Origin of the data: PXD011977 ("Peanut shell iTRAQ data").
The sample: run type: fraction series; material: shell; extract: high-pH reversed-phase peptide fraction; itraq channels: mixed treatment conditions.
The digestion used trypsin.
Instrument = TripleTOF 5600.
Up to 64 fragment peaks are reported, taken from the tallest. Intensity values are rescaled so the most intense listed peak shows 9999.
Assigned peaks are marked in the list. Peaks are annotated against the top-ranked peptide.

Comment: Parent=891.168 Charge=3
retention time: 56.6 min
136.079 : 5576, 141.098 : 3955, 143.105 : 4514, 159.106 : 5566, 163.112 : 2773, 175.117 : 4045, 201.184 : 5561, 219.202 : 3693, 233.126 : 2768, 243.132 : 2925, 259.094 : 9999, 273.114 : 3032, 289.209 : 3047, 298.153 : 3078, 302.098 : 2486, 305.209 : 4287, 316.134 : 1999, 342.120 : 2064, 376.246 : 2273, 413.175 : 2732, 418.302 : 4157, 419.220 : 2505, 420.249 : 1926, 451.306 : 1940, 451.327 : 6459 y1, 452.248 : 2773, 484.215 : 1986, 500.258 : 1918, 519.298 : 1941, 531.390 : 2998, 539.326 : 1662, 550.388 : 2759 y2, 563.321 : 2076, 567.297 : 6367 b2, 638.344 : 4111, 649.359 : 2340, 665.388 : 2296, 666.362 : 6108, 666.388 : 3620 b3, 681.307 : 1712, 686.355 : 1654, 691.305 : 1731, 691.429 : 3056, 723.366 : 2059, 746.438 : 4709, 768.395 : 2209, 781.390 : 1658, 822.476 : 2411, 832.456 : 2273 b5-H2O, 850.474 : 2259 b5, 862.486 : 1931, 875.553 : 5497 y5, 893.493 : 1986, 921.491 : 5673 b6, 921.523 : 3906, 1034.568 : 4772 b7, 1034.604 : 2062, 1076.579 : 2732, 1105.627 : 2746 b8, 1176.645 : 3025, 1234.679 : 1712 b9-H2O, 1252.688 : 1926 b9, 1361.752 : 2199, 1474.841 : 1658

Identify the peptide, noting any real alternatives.
1. [iTRAQ8plex]-DFVPSALAFLMNGEPDIVK[iTRAQ8plex] | 99%

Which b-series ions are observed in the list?
b2, b3, b5, b6, b7, b8 and b9.

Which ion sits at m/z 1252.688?
The peak at m/z 1252.688 is b9: the first 9 residues (DFVPSALAF), charge 1+.